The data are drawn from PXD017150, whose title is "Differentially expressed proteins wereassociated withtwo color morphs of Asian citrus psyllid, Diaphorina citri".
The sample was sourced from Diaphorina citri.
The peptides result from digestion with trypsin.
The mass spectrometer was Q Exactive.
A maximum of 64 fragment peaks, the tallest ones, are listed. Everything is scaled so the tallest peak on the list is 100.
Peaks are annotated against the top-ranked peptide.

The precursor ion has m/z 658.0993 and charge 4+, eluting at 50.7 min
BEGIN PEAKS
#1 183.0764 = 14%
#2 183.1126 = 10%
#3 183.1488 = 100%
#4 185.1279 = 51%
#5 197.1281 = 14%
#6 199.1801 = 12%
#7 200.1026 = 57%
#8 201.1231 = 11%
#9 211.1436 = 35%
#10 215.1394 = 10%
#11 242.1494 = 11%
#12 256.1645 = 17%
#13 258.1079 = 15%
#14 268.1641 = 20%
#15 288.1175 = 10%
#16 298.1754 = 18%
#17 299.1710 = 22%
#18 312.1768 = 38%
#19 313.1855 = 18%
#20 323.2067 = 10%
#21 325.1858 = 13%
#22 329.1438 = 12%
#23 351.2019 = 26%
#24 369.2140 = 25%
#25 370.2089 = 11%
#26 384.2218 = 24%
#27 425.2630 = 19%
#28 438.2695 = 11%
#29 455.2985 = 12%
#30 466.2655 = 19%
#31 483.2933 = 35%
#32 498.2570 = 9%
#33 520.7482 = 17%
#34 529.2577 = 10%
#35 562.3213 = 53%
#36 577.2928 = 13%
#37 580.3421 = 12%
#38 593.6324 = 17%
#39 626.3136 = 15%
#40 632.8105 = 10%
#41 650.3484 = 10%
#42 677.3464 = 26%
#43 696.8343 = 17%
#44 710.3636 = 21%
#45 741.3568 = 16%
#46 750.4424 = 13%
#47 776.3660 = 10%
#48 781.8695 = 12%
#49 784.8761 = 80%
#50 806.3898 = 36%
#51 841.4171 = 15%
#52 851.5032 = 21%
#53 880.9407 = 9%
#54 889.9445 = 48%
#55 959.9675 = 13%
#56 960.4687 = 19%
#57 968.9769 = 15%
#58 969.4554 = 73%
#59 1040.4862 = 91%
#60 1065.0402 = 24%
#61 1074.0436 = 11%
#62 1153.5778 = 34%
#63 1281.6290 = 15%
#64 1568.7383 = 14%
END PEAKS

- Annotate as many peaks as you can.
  {"183.1126": "int(IS-18)", "183.1488": "int(PI-28)", "185.1279": "b2", "197.1281": "int(VP)", "200.1026": "int(AQ)", "201.1231": "int(IS)", "211.1436": "int(PI)", "242.1494": "int(QL)", "256.1645": "b3", "258.1079": "int(EQ)", "268.1641": "int(PIG)", "288.1175": "int(SAE)", "298.1754": "int(PIS)", "299.1710": "int(AQV)", "312.1768": "y2", "313.1855": "int(LAQ)", "325.1858": "int(QVP)", "329.1438": "int(AEQ)", "369.2140": "int(PIGT)", "384.2218": "b4", "425.2630": "y3", "438.2695": "int(QVPI)", "455.2985": "a5", "466.2655": "b5-17", "483.2933": "b5", "498.2570": "int(PISAE)", "520.7482": "y8^2+", "562.3213": "y4", "577.2928": "y9^2+", "580.3421": "b6", "593.6324": "y15^3+", "626.3136": "int(PISAEQ)", "632.8105": "y10-17^2+", "677.3464": "y5", "696.8343": "y11-18^2+", "741.3568": "y12^2+", "750.4424": "b8", "776.3660": "y13-17^2+", "784.8761": "y13^2+", "806.3898": "y6", "841.4171": "y14^2+", "851.5032": "b9", "880.9407": "y15-18^2+", "889.9445": "y15^2+", "959.9675": "y17-18^2+", "960.4687": "y17-17^2+", "968.9769": "y17^2+", "969.4554": "y7", "1040.4862": "y8", "1065.0402": "y19-18^2+", "1074.0436": "y19^2+", "1153.5778": "y9", "1281.6290": "y10", "1568.7383": "y13"}

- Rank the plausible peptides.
  #1 ALAQVPIGTPISAEQLAYEDHIHR	99%

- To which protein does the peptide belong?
  glycogenin glucosyltransferase (LOC103518349, A0A3Q0JG04), residues 324 to 347; number of other genes with the same peptide: 1.